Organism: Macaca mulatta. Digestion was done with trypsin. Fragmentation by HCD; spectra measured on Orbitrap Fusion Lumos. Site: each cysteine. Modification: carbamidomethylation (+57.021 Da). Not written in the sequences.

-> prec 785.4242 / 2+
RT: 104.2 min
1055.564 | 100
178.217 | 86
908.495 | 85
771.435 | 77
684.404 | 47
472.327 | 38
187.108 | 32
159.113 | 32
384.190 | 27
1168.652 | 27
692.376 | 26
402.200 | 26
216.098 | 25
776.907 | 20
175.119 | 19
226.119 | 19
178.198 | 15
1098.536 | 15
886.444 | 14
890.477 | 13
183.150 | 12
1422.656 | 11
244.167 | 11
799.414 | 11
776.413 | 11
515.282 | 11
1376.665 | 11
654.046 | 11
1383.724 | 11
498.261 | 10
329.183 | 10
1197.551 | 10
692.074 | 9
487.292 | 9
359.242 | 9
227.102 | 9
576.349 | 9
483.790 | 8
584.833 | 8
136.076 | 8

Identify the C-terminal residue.
It is arginine (R).

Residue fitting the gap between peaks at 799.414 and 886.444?
For a gap of 87.030, the match is serine (S), with residue mass 87.032.

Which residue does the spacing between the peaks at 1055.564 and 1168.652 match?
The difference is 113.088, which corresponds to leucine or isoleucine (L/I), residue mass 113.084.

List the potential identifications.
SVSQIFHSPDLAIR
Probability correct: 99%

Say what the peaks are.
a2 = 159.113 | y1 = 175.119 | b2 = 187.108 | SQ internal = 216.098 | SQI internal = 329.183 | y3 = 359.242 | b4-H2O = 384.190 | b4 = 402.200 | y4 = 472.327 | a5 = 487.292 | b5-NH3 = 498.261 | b5 = 515.282 | y10^2 = 584.833 | y6 = 684.404 | y12^2 = 692.376 | y7 = 771.435 | parent-H2O^2 = 776.413 | parent-NH3^2 = 776.907 | b7 = 799.414 | b8 = 886.444 | y8-H2O = 890.477 | y8 = 908.495 | y9 = 1055.564 | b10 = 1098.536 | y10 = 1168.652 | y12 = 1383.724

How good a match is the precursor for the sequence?
Expected m/z 785.4228; deviation +1.8 ppm.

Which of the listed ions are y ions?
y1, y3, y4, y6, y7, y8, y9, y10 and y12.

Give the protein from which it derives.
Plasma protease C1 inhibitor (SERPING1, F7F4G6), residues 347 to 360; the same sequence is also encoded elsewhere (other genes: 1).

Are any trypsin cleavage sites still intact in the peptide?
It has none.